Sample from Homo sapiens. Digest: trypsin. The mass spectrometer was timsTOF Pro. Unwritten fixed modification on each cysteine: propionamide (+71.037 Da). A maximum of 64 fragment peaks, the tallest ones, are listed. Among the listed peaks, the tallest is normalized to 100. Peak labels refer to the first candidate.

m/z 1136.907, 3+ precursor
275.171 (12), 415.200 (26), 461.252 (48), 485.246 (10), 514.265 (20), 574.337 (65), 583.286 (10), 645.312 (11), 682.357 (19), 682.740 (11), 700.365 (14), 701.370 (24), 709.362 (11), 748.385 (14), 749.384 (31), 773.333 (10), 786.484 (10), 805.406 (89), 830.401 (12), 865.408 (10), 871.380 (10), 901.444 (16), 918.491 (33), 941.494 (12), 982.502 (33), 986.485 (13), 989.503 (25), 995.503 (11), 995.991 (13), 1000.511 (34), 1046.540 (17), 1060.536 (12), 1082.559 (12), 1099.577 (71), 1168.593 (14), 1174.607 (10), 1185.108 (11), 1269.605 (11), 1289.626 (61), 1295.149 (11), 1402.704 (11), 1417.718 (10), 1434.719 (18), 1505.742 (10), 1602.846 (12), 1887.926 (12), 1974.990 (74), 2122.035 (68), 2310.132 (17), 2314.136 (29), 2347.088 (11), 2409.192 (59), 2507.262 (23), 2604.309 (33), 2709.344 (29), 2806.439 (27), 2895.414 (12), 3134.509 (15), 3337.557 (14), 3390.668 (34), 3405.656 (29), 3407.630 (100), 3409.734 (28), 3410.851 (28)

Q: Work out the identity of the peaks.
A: y(2) +QK at 275.171, y(3) +W at 461.252, y(4) +L at 574.337, y(5) +C at 748.385, y(6) +G at 805.406, y(7) +L at 918.491, y(8) +Q at 1046.540, y(9) +Q at 1174.607, y(10) +D at 1289.626, y(10) 2+ at 645.312, y(11) +L at 1402.704, y(13) +TV at 1602.846, y(17) at 1974.990, y(18) +F at 2122.035, y(20) +ST at 2310.132, y(21) +V at 2409.192, y(24) +NSV at 2709.344, y(26) +SV at 2895.414, b(3) +IWD at 415.200, b(4) +V at 514.265, b(6) +SV at 700.365, b(8) +NS at 901.444, b(9) +V at 1000.511, b(10) +V at 1099.577, b(13) +STF at 1434.719, b(24) at 2604.309, b(28) at 3134.509, b(5)-H2O at 583.286, b(6)-H2O at 682.357, b(9)-H2O at 982.502, b(10)-NH3 at 1082.559, b(11)-H2O at 1168.593, b(13)-NH3 at 1417.718

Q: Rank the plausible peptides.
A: IWDVSVNSVVSTFPMGSTVLDQQLGCLWQK (confidence 99%)

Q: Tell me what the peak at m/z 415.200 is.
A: m/z 415.200 = b(3); the first 3 residues (IWD), charge 1+.

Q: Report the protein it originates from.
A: WD repeat-containing protein 1 (WDR1, O75083), residues 260 to 289.

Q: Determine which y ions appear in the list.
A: y2, y3, y4, y5, y6, y7, y8, y9, y10, y11, y13, y17, y18, y20, y21, y24 and y26.